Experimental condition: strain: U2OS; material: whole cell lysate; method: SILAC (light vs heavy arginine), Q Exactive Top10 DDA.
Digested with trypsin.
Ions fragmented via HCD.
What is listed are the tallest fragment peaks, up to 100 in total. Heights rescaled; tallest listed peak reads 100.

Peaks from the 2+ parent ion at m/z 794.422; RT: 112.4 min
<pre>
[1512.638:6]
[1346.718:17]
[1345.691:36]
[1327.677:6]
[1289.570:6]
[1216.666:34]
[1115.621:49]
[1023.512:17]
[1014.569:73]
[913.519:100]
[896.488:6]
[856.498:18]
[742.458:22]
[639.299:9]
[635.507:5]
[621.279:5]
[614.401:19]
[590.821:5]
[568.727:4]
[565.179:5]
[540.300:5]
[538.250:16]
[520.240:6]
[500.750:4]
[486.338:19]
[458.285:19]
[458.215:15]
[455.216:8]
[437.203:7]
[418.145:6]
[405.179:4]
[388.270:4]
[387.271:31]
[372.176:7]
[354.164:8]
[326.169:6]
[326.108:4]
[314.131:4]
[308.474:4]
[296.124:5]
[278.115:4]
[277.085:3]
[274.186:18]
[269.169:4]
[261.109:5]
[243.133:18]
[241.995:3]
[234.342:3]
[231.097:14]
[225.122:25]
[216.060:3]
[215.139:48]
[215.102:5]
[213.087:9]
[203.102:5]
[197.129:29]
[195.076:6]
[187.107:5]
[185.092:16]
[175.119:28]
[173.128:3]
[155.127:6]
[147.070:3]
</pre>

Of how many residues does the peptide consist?
The peptide has 14 residues.

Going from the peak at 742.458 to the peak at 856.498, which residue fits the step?
For a gap of 114.040, the match is asparagine (N), with residue mass 114.043.

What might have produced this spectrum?
EIQ(deam)TTTGNQQVLVR
Posterior probability: 99%

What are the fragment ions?
y8 at 913.519; y9 at 1014.569; y10 at 1115.621; a2 at 215.139; y12 at 1345.691; y11 at 1216.666; y3 at 387.271; y1 at 175.119; b2-H2O at 225.122; y6 at 742.458; y5 at 614.401; y4 at 486.338; y7 at 856.498; y2 at 274.186; b2 at 243.133; int(TT-H2O) at 185.092; int(Q(deam)T) at 231.097; int(Q(deam)T-H2O) at 213.087; b4-H2O at 455.216; b3-H2O at 354.164; b3 at 372.176; y8-NH3 at 896.488; y12-H2O at 1327.677; int(TT) at 203.102

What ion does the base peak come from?
The identity of the m/z 913.519 peak is y8: the last 8 residues (GNQQVLVR), charge 1+.

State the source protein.
Retinol dehydrogenase 11 (RDH11, Q8TC12), residues 84 to 97.

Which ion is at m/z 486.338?
What appears at m/z 486.338 is y4, namely the last 4 residues (VLVR), charge 1+.

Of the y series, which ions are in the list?
y1, y2, y3, y4, y5, y6, y7, y8, y9, y10, y11 and y12.